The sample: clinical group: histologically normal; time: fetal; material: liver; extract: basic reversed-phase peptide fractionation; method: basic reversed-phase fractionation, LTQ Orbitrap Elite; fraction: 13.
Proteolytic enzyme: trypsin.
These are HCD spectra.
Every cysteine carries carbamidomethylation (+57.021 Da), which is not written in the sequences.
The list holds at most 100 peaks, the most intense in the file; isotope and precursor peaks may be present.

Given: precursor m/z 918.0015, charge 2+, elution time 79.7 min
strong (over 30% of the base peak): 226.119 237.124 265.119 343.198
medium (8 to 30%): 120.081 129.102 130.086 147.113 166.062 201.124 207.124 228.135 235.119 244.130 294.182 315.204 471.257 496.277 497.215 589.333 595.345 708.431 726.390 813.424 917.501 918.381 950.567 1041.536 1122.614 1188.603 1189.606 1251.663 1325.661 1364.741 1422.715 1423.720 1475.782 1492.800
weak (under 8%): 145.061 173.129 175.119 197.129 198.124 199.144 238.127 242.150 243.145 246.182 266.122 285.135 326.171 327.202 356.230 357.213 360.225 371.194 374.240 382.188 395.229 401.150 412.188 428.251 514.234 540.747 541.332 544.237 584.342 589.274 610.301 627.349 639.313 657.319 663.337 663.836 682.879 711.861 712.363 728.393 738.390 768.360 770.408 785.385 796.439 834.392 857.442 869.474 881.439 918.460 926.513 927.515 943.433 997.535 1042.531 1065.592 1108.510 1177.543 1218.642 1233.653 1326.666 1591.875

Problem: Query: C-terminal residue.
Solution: K, that is, lysine.

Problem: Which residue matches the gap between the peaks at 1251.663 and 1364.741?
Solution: Peak-to-peak difference 113.078; matches leucine or isoleucine (L/I), residue mass 113.084.

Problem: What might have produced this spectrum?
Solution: (+43.01)-TVVQLEGDNKLVTTFK
Certainty: very strong

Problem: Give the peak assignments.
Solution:
imm F 120.081
y1-H2O 129.102
y1-NH3 130.086
b1 145.061
y1 147.113
internal VT-CO 173.129
internal VV 199.144
internal VT 201.124
b2-H2O 226.119
internal VQ 228.135
internal QL 242.150
internal NK 243.145
b2 244.130
y2 294.182
a3 315.204
internal VVQ 327.202
b3 343.198
internal NKL 356.230
internal QLE 371.194
y3 395.229
b4 471.257
y4 496.277
b5 584.342
y5 595.345
y12^2 682.879
y6 708.431
y13-NH3^2 738.390
b7 770.408
y14^2 796.439
y8 950.567
y9 1065.592
y10 1122.614
y11-H2O 1233.653
y11 1251.663
y12 1364.741
y13-NH3 1475.782
y13 1492.800
y14 1591.875

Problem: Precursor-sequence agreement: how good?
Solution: The expected m/z is 917.9991, making the error +2.6 ppm.

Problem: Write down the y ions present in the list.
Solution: y1, y2, y3, y4, y5, y6, y8, y9, y10, y11, y12, y13 and y14.

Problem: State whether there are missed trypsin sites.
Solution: The count is 1, after K10.

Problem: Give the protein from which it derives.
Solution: Fatty acid-binding protein, liver (FABP1, P07148), residues 81 to 96.